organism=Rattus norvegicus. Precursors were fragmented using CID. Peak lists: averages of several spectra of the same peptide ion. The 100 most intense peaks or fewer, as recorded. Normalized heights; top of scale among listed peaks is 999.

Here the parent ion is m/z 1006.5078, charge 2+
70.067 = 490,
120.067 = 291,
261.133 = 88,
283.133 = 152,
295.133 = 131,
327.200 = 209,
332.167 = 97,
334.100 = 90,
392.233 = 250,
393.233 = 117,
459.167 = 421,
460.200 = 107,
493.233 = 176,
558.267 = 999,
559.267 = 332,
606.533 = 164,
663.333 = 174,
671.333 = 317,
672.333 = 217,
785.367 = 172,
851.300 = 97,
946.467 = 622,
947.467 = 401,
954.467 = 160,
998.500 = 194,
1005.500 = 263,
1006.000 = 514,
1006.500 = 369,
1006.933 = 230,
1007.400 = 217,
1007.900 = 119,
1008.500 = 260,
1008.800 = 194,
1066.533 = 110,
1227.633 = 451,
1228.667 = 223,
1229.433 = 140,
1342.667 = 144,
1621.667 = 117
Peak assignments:
y5: 493.233
y7: 663.333
y10: 946.467
y13: 1227.633
b4: 459.167
b5: 558.267
b6: 671.333
b7: 785.367
b10: 1066.533
y3-NH3: 332.167
p 2+: 1006.500
int NPA: 283.133
int VLN: 327.200
immonium P: 70.067
b5 isotope: 559.267
b6 isotope: 672.333
y10 isotope: 947.467
Call: Q(-17.03)EAFVLNPAIGPEGLSGSSR, 0.90
PTMs: cyclisation to pyroglutamate on Q1
Elemental formula: C88H138N24O30
Explained intensity: 58%
Backbone bonds with an ion: 7 of 19
Protein match: Glucokinase regulatory protein (Gckr, Q07071)